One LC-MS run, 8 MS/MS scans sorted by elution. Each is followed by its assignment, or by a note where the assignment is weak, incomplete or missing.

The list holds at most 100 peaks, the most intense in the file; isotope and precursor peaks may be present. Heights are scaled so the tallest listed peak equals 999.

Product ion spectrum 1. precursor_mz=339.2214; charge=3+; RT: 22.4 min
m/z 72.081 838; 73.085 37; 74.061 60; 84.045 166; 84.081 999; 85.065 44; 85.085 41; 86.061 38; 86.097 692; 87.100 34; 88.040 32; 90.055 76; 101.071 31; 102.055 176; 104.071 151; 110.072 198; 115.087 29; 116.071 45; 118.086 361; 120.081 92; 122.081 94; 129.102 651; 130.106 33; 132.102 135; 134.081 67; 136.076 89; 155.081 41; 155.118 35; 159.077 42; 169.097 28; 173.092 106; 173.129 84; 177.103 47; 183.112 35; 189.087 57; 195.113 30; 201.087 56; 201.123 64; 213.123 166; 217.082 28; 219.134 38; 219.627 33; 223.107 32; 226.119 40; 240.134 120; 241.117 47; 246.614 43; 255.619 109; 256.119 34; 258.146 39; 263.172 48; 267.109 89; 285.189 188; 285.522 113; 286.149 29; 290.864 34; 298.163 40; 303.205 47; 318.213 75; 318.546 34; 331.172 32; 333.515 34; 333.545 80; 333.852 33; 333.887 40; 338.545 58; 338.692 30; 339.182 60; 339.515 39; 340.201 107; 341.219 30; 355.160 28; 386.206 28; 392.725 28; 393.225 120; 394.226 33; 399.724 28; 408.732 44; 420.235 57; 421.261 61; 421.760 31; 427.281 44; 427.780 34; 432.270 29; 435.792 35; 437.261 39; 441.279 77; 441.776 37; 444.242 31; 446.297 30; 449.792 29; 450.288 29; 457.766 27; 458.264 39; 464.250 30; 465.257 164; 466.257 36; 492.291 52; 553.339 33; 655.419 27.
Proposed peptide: KEKAIKTVV
Match confidence: uncertain
What each peak is: Imm-V at 72.081; Imm-V isotope at 73.085; Imm-T at 74.061; Imm-E-H2O at 84.045; Imm-K-NH3 at 84.081; Imm-K-NH3 isotope at 85.085; Imm-L/I at 86.097; Imm-L/I isotope at 87.100; Imm-E at 102.055; y1 at 118.086; b2-H2O at 240.134; b2-NH3 at 241.117; b2 at 258.146; precursor-NH3^3 at 333.545; b6-NH3^2 at 341.219; b8-NH3^2 at 441.279; y4 at 446.297; b8^2 at 449.792; b5-NH3 at 553.339

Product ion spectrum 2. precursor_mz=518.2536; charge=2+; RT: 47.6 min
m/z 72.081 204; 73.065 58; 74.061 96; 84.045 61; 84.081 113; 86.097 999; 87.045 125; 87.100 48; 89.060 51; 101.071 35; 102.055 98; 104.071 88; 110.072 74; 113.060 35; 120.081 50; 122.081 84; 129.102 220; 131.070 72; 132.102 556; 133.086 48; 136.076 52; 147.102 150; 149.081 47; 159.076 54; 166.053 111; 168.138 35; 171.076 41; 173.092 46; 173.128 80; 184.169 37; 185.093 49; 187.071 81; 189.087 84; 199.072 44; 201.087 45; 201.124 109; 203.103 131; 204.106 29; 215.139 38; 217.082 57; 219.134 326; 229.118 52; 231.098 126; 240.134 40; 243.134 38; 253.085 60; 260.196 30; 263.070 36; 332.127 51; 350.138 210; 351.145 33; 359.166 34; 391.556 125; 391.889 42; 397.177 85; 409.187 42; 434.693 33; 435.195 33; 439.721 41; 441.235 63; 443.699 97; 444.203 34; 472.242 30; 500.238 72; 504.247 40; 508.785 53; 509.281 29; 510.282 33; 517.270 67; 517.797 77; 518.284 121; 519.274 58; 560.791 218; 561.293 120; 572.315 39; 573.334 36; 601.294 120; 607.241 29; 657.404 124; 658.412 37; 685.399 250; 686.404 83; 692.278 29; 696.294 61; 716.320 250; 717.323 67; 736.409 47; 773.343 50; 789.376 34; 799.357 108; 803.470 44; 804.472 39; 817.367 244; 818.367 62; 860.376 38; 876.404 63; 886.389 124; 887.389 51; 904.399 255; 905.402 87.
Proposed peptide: SDRLEDTSL
Match confidence: probable
Order not shown by the fragments: S1-R3, L4-E5
What each peak is: Imm-T at 74.061; Imm-E-H2O at 84.045; Imm-L/I at 86.097; Imm-L/I isotope at 87.100; Imm-E at 102.055; y1 at 132.102; y2-H2O at 201.124; y2 at 219.134; b3 at 359.166; b7^2 at 409.187; b8-H2O^2 at 443.699; b8-H2O^2 isotope at 444.203; b5 at 601.294; b6 at 716.320; b6 isotope at 717.323; a7 at 789.376; b7-H2O at 799.357; b7 at 817.367; b7 isotope at 818.367; a8 at 876.404; b8-H2O at 886.389; b8-H2O isotope at 887.389; b8 at 904.399; b8 isotope at 905.402

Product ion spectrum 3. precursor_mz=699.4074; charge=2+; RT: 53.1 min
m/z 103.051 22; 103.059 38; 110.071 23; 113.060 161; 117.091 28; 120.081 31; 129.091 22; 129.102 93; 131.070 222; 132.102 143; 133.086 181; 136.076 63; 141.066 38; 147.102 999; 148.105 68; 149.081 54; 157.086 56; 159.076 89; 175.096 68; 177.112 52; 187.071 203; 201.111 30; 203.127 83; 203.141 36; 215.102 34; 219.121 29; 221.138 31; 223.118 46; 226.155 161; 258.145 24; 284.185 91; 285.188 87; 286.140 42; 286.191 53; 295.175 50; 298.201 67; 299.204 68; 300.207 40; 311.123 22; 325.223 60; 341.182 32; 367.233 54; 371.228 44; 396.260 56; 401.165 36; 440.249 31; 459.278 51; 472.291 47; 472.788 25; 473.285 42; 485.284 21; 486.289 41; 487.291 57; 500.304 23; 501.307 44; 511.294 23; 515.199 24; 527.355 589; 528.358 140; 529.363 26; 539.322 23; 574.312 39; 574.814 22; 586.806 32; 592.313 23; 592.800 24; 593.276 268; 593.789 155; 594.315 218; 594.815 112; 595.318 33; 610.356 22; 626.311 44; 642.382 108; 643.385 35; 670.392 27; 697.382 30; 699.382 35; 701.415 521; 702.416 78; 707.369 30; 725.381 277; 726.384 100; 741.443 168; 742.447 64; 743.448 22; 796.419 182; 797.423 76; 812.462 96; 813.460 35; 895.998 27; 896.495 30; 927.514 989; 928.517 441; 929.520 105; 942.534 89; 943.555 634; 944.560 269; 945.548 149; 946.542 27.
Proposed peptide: not identified

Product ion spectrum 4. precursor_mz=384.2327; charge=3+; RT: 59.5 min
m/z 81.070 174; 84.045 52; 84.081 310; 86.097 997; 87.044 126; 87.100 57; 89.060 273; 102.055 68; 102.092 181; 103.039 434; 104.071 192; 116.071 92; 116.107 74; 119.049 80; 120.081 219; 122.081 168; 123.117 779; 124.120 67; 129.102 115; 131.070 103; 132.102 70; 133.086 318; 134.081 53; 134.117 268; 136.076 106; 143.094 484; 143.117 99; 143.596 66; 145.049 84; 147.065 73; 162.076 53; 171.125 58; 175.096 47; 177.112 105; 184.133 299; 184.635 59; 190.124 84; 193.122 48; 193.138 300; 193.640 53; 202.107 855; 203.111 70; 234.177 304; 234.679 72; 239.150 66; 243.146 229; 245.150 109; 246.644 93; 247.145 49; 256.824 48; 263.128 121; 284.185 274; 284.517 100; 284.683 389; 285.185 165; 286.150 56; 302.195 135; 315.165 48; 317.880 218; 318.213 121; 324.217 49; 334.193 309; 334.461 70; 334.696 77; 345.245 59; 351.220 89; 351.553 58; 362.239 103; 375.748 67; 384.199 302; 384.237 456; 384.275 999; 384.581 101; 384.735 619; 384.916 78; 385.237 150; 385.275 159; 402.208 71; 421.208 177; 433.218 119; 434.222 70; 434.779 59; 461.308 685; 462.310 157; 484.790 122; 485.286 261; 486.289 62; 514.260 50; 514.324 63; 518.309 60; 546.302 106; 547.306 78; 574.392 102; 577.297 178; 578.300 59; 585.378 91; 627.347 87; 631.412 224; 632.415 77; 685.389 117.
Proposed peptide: no peptide assigned

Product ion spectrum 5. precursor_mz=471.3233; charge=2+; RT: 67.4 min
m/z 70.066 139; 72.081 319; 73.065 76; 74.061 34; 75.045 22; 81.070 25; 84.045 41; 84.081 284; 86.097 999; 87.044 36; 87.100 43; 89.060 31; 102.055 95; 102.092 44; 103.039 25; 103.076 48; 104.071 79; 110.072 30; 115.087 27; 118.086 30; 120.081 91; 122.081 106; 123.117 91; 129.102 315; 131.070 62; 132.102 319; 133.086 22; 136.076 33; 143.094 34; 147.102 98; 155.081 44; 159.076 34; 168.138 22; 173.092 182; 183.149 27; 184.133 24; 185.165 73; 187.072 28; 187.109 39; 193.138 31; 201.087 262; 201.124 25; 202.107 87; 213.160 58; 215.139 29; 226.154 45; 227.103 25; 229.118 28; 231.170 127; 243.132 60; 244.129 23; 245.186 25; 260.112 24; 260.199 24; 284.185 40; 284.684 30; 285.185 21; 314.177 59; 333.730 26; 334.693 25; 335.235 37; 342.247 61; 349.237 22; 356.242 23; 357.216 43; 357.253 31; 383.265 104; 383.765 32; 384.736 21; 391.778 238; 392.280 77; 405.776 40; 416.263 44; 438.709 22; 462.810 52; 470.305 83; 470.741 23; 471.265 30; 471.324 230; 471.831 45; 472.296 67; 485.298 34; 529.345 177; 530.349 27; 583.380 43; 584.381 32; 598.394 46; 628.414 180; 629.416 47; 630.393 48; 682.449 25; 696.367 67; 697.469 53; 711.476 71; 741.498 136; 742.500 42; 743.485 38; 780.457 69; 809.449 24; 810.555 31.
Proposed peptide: KDIKIIVL
Match confidence: probable
Order not shown by the fragments: K1-D2, K4-I5
What each peak is: Imm-V at 72.081; Imm-K-NH3 at 84.081; Imm-L/I at 86.097; Imm-L/I isotope at 87.100; y1 at 132.102; y2-H2O at 213.160; b2-NH3 at 227.103; y2 at 231.170; b2 at 244.129; b6^2 at 356.242; b3 at 357.216; b7^2 at 405.776; precursor-NH3^2 at 462.810; precursor^2 at 471.324; b5 at 598.394; b6 at 711.476

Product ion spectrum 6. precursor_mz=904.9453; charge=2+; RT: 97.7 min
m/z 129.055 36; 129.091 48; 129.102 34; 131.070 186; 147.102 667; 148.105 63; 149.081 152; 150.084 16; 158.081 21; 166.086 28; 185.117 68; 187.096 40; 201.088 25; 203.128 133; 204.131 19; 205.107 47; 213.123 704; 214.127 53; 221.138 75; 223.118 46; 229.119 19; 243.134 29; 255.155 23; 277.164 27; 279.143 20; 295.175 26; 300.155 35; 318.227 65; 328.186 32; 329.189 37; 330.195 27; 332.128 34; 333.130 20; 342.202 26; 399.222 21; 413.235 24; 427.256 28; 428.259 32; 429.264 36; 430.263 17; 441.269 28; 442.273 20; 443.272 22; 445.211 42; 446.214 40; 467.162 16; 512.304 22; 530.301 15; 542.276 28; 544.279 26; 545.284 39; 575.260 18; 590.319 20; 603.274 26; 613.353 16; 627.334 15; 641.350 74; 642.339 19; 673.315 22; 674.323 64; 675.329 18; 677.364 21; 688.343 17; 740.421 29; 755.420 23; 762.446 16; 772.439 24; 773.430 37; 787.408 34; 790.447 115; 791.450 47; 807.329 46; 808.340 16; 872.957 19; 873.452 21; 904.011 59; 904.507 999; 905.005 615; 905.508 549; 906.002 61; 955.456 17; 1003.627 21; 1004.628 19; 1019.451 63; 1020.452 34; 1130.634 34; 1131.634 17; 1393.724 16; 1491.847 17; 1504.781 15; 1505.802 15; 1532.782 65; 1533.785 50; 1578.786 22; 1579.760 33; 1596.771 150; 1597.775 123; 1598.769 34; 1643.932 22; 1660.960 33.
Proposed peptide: not identified

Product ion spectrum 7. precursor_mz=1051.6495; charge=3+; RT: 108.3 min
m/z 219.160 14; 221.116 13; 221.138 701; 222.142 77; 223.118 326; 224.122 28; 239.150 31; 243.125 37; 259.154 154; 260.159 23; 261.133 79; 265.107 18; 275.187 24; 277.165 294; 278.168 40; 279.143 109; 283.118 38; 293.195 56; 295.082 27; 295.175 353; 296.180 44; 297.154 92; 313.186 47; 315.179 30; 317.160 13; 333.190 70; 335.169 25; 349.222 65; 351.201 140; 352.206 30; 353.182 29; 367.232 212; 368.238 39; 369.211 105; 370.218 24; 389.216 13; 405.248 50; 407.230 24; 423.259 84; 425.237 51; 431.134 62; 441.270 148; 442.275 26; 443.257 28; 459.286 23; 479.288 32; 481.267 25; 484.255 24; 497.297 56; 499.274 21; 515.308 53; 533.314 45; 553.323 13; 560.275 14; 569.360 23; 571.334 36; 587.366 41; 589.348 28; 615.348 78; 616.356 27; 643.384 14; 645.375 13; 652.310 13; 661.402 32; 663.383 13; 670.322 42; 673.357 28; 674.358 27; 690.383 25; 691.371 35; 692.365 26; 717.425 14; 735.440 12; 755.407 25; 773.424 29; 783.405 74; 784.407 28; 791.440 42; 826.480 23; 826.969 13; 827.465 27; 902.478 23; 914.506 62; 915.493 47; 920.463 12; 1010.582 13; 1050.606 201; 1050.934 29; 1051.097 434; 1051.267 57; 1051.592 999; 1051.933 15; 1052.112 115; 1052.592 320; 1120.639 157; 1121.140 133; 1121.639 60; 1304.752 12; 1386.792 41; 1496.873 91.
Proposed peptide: no confident match

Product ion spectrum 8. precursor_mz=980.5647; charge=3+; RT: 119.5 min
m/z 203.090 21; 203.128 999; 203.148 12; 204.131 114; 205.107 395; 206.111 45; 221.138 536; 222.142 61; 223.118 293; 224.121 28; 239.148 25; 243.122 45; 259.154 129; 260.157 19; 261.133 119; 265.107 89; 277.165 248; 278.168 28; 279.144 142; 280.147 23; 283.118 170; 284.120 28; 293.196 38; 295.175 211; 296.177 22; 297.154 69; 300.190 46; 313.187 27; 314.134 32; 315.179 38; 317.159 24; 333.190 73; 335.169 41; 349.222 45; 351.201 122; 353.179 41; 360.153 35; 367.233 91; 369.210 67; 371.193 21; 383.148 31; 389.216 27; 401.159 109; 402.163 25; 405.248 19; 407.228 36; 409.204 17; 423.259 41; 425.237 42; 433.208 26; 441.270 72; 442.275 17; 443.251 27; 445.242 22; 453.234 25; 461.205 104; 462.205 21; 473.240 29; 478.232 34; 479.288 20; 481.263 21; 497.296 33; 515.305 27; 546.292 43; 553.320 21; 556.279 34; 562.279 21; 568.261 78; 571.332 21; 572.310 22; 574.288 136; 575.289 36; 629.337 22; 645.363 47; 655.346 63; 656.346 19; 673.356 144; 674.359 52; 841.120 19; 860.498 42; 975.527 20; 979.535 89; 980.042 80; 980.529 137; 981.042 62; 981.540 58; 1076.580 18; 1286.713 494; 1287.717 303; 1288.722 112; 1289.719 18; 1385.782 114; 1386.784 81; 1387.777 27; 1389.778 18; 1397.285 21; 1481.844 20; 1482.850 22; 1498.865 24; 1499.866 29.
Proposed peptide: not identified

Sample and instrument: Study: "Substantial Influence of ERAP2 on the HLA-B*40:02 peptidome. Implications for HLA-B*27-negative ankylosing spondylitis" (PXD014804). The sample was sourced from Homo sapiens. HLA class I peptides immunopurified from 1x10^9 cells with W6/32 antibody, eluted with 1% TFA, 5 kDa filtered; Reprosil C18-Aqua capillary column, 180 min 7-40% acetonitrile gradient, Q Exactive Plus data-dependent MS/MS. Recorded for this sample: strain: HMy2.C1R transfected with HLA-B*40:02; material: B lymphoblastoid cells; extract: HLA class I-bound peptides (W6/32 immunoaffinity, acid elution). Which protease was used? None; the peptides were measured undigested. The spectra were recorded with HCD fragmentation.